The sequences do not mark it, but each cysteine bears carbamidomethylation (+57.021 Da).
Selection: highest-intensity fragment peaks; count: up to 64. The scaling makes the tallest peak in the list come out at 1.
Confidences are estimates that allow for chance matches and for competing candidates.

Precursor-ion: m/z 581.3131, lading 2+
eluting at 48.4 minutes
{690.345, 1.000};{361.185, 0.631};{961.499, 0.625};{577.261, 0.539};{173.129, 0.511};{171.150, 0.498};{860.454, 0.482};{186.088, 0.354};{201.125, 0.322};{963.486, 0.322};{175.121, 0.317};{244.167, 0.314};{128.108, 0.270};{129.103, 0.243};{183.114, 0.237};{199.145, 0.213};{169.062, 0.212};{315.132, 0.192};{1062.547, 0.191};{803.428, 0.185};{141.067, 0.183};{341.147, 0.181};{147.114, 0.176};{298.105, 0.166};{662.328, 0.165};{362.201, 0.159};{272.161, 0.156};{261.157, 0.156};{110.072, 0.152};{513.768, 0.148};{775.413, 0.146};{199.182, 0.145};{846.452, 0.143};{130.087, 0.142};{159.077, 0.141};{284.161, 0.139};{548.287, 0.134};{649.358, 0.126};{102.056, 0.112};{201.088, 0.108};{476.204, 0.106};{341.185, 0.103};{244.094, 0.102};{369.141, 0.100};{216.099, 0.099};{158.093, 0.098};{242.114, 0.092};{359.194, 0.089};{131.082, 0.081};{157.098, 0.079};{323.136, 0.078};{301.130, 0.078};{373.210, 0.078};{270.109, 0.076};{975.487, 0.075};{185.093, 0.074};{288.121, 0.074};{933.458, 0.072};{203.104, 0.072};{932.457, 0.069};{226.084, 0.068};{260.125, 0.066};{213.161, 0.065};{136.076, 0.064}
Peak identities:
- 175.121: y1
- 361.185: y3
- 577.261: y5
- 690.345: y6
- 803.428: y7
- 860.454: y8
- 961.499: y9
- 1062.547: y10
- 201.125: b2
- 359.194: b4
- 158.093: y1-17
- 183.114: b2-18
- 284.161: b3-18
- 341.185: b4-18
- 173.129: a2
- 131.082: internal-TG-28
- 141.067: internal-TG-18
- 159.077: internal-TG
- 185.093: internal-TT-18
- 203.104: internal-TT
- 242.114: internal-TTG-18
- 260.125: internal-TTG
- 272.161: internal-TGI
- 373.210: internal-TTGI
- 102.056: immonium E
Sequence: VTTGIITDGER
Probability: 99%
PTMs: none; Theoretical neutral mass: 1160.6037 Da; Intensity explained: 52%; Precursor neutral mass: 1160.612 Da
Probably mixed in: ANEAINWTNK [z=2] - y1 147.114, b2 186.088, y2 261.157, b3 315.132, y4 548.287, y5 662.328, y6 775.413, y7 846.452

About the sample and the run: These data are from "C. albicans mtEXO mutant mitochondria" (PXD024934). Sample source (organism): Candida albicans. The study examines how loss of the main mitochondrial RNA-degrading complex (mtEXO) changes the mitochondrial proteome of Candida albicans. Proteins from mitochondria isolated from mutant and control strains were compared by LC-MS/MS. The sample: material: isolated mitochondria; extract: FASP trypsin digest. The digest was prepared with trypsin. Data were collected with HCD fragmentation on LTQ Orbitrap Elite.